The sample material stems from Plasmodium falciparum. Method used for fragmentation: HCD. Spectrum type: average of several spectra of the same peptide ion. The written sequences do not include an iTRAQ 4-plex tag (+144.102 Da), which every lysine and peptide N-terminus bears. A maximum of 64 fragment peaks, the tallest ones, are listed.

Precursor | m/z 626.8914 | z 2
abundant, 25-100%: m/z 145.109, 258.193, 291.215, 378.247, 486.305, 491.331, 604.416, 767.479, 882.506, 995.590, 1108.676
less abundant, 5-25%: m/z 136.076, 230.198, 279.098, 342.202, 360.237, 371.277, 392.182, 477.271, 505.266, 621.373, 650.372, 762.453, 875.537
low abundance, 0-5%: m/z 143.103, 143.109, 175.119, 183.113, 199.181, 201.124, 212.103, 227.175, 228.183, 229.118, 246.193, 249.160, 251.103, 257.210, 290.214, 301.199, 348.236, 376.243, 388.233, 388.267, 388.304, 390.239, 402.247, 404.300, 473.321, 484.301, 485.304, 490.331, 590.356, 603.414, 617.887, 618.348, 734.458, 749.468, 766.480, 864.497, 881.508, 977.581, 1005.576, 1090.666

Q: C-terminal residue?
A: K, that is, lysine.

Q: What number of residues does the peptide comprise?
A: 8 residues in total.

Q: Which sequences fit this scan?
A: IIDYLLSK - very strong

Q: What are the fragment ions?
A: y1 +K at 291.215, y2 +S at 378.247, y3 +L at 491.331, y4 +L at 604.416, y5 +Y at 767.479, y6 +D at 882.506, y7 +I at 995.590, b1 +I at 258.193, b2 +I at 371.277, b3 +D at 486.305, b5 +YL at 762.453, b6 +L at 875.537, y2-H2O at 360.237, y3-H2O at 473.321, y5-H2O at 749.468, y6-H2O at 864.497, y7-H2O at 977.581, a1 at 230.198, a5 at 734.458, precursor-H2O++ at 617.887, internal-LS-H2O at 183.113, internal-LL-CO at 199.181, internal-LS at 201.124, internal-LL at 227.175, internal-ID at 229.118, internal-DY-CO at 251.103, internal-DY at 279.098, internal-YLL at 390.239, internal-IDY at 392.182, internal-YLLS at 477.271, internal-IDYL at 505.266, imm(Y) at 136.076, intact tag at 145.109

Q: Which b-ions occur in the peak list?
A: b1, b2, b3, b5 and b6.

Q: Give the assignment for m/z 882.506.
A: The ion y6 gives the peak at m/z 882.506; it corresponds to the last 6 residues (DYLLSK), charge 1+.

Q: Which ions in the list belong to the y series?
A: y1, y2, y3, y4, y5, y6 and y7.